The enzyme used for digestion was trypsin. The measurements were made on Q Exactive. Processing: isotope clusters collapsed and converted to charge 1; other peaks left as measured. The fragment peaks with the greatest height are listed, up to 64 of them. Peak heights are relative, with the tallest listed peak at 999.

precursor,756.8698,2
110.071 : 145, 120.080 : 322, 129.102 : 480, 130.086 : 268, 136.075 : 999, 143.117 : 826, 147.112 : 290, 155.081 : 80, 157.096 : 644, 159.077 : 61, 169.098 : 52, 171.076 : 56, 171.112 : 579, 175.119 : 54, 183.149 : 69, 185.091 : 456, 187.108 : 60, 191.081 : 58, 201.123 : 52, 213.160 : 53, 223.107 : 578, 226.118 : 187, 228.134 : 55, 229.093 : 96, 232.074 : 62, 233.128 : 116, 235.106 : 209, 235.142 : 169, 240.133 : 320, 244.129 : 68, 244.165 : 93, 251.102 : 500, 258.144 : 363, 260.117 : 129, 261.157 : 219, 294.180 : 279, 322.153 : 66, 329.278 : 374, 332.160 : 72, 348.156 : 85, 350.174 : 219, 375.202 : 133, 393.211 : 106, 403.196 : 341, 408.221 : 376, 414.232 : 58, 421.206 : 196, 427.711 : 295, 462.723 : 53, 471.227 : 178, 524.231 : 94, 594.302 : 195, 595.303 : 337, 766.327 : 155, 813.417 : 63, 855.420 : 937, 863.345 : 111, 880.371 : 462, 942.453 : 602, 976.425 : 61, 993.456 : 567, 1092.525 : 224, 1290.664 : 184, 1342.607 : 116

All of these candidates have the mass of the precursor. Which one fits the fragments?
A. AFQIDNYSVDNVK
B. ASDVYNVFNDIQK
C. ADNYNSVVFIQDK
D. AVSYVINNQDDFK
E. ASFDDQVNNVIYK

Selected: D, AVSYVINNQDDFK. Matched b and y ions by option: 1 for A, 2 for B, 1 for C, 11 for D and 2 for E.

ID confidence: 99%
Explained peaks: 120.08 = immonium F, 129.10 = y1-H2O, 130.09 = y1-NH3, 136.08 = immonium Y, 143.12 = a2, 147.11 = y1, 169.10 = internal VS-H2O, 171.11 = b2, 187.11 = internal VS, 213.16 = internal VI, 223.11 = internal SY-CO, 228.13 = internal IN, 229.09 = internal NN, 240.13 = b3-H2O, 251.10 = internal SY, 258.14 = b3, 294.18 = y2, 393.21 = a4, 403.20 = b4-H2O, 421.21 = b4, 524.23 = y4, 766.33 = y6, 863.35 = y7-NH3, 880.37 = y7, 976.43 = y8-NH3, 993.46 = y8, 1092.53 = y9, 1342.61 = y11